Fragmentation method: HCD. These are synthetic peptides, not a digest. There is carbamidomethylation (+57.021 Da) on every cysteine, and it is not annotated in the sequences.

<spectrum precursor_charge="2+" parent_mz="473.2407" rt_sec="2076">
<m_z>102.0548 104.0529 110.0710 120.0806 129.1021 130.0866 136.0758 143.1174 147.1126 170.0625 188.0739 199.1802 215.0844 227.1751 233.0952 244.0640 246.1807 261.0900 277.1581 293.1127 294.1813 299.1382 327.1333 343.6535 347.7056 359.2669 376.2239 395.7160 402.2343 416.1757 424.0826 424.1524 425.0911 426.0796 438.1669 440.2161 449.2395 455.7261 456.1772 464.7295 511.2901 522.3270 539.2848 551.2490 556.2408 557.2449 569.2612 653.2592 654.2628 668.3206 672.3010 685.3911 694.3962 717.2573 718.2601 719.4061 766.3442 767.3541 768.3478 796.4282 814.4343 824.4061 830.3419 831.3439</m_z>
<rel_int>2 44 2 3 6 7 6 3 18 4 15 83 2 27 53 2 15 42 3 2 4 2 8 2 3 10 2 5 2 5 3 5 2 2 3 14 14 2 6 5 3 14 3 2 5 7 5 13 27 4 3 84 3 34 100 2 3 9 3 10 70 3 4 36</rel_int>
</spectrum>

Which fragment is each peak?
102.0548  immonium E
104.0529  immonium M
129.1021  y1-H2O
130.0866  y1-NH3
136.0758  immonium Y
147.1126  y1
233.0952  a2
246.1807  y2
261.0900  b2
293.1127  int(EY)
299.1382  int(YY-CO)
327.1333  int(YY)
359.2669  y3
376.2239  int(YLV)
424.1524  b3
438.1669  int(EYY-H2O)
440.2161  int(YYL)
456.1772  int(EYY)
464.7295  prec-NH3++
522.3270  y4
539.2848  int(YYLV)
569.2612  int(EYYL)
685.3911  y5
796.4282  y6-H2O
814.4343  y6

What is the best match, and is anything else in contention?
MEYYLVK - secure, 99%

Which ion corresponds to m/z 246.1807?
The signal at m/z 246.1807 corresponds to y2, namely the last 2 residues (VK), charge 1+.

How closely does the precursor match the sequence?
Theory gives m/z 473.2411; the error is then -0.9 ppm.

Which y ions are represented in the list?
y1, y2, y3, y4, y5 and y6.